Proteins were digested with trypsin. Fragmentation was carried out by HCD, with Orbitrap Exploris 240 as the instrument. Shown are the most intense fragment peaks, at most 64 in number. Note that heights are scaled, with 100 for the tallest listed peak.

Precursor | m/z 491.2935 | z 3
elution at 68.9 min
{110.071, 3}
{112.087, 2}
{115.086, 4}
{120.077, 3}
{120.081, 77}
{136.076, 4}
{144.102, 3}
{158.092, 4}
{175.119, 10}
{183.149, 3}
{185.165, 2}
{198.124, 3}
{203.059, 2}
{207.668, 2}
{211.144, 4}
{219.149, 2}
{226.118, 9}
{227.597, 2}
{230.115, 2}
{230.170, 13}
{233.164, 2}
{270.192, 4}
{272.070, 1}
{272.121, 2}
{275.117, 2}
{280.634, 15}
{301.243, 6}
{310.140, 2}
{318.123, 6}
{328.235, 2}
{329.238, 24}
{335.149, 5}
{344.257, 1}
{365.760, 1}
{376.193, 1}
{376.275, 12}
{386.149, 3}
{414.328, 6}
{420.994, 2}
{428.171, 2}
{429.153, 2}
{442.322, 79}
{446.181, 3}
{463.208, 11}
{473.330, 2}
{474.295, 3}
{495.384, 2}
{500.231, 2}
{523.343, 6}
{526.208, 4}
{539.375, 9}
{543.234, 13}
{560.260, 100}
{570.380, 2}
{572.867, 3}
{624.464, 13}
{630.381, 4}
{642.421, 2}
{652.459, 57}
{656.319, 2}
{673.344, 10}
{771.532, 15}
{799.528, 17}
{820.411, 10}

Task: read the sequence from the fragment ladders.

At charge 3+, a precursor m/z of 491.2935 gives a neutral mass of 1470.859 Da.

y series from the C-terminal end, starting value H2O + H+ (19.018):
y1 175.119: +156.101 = R
y2 335.149: +160.030 = C(+57.02)
y3 463.208: +128.059 = Q
y4 560.260: +97.052 = P
y5 673.344: +113.084 = L/I
y6 820.411: +147.067 = F
Difference between MH+ and the last y ion: 651.45 = a gap that this step does not resolve

The b ladder begins at 1.007 (a proton) and is read from the N-terminus:
b1 329.238: +328.231 = V with the terminal +229.16
b2 442.322: +113.084 = L/I
b3 539.375: +97.053 = P
b4 652.459: +113.084 = L/I
b5 799.528: +147.069 = F

Match: [+229.1629]-VIPLFLPQC[+57.0215]R, calculated mass 1470.858 Da. The steps do not tell L from I, so the letters chosen there are not shown by the ladders.

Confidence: 0.99
Ion assignments: {"112.09": "Imm-R-NH3", "120.08": "Imm-F", "158.09": "y1-NH3", "175.12": "y1", "183.15": "internal IP-CO", "198.12": "internal PQ-CO", "211.14": "internal IP", "226.12": "internal PQ", "230.17": "cleaved tag", "272.12": "y4-NH3 2+", "280.63": "y4 2+", "301.24": "a1", "318.12": "y2-NH3", "329.24": "b1", "335.15": "y2", "386.15": "internal PQC[+57.0215]", "414.33": "a2", "442.32": "b2", "446.18": "y3-NH3", "463.21": "y3", "539.38": "b3", "543.23": "y4-NH3", "560.26": "y4", "624.46": "a4", "652.46": "b4", "656.32": "y5-NH3", "673.34": "y5", "771.53": "a5", "799.53": "b5", "820.41": "y6"}